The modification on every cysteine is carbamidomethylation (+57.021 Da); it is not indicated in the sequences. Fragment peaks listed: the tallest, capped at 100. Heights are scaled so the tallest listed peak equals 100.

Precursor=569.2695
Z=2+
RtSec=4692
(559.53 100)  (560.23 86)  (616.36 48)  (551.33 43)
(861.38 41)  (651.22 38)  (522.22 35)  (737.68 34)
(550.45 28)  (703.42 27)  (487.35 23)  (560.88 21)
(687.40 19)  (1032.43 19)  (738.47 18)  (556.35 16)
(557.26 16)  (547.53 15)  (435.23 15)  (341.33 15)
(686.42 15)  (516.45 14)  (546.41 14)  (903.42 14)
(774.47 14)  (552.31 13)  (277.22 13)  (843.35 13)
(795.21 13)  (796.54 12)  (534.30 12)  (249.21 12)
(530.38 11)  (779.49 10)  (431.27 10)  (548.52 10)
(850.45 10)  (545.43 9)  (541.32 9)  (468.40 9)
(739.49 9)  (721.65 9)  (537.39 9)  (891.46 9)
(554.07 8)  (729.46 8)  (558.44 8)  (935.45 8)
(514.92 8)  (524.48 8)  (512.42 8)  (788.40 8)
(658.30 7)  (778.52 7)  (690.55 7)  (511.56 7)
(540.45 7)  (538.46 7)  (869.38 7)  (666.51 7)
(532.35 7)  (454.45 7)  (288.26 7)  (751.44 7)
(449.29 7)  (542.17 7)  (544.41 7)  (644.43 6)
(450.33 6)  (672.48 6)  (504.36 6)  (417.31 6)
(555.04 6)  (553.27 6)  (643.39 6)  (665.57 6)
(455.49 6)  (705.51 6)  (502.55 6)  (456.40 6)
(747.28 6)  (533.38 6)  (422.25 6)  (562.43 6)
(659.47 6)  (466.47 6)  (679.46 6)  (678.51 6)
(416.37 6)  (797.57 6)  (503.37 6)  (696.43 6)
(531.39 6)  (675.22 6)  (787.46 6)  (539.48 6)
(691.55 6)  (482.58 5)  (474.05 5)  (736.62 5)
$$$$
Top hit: LYPIESAEES
Conf.: 99%
Mods: none | Chemical formula: C50H76N10O20 | Calculated monoisotopic mass: 1136.5237 Da | Matched intensity: 31% | Bonds covered: 7 of 9 | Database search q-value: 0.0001 | Measured neutral mass: 1136.524 Da
Annotation: a2 249.21 | b2 277.22 | y4 435.23 | b4 487.35 | y5 522.22 | p-18^2 560.23 | b5 616.36 | y6 651.22 | b6 703.42 | b7 774.47 | y8-18 843.35 | y8 861.38 | b8 903.42 | b9 1032.43

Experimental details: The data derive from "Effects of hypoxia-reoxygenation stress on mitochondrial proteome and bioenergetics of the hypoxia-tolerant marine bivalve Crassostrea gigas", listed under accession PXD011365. The sample originates from Magallana gigas. Recorded for this sample: material: gill mitochondria; extract: phosphoprotein-enriched mitochondrial proteins. Protease used: trypsin. Fragmented using CID. Low-resolution MS/MS; allow 0.5 m/z on fragment masses.